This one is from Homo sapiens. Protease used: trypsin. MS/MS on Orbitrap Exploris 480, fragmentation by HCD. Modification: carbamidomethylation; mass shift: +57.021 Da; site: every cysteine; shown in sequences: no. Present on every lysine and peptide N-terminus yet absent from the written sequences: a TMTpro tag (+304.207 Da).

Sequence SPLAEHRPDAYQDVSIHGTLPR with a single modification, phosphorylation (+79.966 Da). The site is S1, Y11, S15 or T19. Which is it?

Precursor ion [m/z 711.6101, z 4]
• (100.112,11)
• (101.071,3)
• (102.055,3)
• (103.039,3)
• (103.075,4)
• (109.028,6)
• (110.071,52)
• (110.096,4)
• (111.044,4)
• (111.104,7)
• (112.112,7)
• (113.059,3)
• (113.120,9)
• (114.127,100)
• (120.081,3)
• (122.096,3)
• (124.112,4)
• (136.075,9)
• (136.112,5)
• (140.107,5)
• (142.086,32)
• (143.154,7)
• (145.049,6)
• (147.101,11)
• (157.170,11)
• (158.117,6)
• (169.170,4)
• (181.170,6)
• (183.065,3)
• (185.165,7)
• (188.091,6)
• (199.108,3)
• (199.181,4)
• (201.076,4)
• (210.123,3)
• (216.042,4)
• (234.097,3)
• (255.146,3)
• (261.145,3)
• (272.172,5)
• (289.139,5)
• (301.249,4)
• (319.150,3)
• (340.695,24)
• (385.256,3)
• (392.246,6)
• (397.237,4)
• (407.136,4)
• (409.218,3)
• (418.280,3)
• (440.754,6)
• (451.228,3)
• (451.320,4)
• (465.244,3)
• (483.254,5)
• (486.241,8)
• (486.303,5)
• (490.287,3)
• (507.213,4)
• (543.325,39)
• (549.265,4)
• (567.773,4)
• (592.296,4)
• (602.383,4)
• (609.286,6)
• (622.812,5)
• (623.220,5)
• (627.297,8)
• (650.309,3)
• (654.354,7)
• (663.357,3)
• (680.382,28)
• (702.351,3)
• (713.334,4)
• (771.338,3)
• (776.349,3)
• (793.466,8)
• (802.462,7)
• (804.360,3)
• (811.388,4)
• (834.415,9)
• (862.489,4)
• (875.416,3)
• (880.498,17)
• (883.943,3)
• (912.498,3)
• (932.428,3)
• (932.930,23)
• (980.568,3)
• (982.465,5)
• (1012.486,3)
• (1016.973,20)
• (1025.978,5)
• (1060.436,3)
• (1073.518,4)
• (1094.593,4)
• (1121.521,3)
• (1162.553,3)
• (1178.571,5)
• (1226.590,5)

SPLAEHRPDAY[Phospho]QDVSIHGTLPR, modified at Y11. The ion evidence from y8++ at 440.754, y8+ at 880.498 and b13++ at 932.930 matches a modified Y11 and not a modification on S15. Agreement with y6++ at 340.695, y5+ at 543.325 and y6+ at 680.382 is found for Y11 but not for T19. With the modification on Y11 there is a fit to b1+ at 392.246, b5+ at 802.462 and y21++ at 1226.590; with it on S1 there is not.

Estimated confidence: 99%
Ions assigned: immonium Q at 101.071; immonium E at 102.055; immonium H at 110.071; immonium Y at 136.075; immonium Y(ph) at 216.042; y2-NH3+ at 255.146; y2+ at 272.172; y6++ at 340.695; y3+ at 385.256; b1+ at 392.246; y7++ at 397.237; IHGT internal at 409.218; y8++ at 440.754; LAEH internal at 451.228; y4+ at 486.303; y9++ at 490.287; y5+ at 543.325; b3+ at 602.383; b9++ at 654.354; y6-NH3+ at 663.357; y6+ at 680.382; y7+ at 793.466; b5+ at 802.462; b11++ at 811.388; y8-H2O+ at 862.489; b12++ at 875.416; y8+ at 880.498; b13++ at 932.930; b14++ at 982.465; y17-H2O++ at 1012.486; b15-H2O++ at 1016.973; b15++ at 1025.978; b16-H2O++ at 1073.518; y10+ at 1094.593; y19++ at 1121.521; y21++ at 1226.590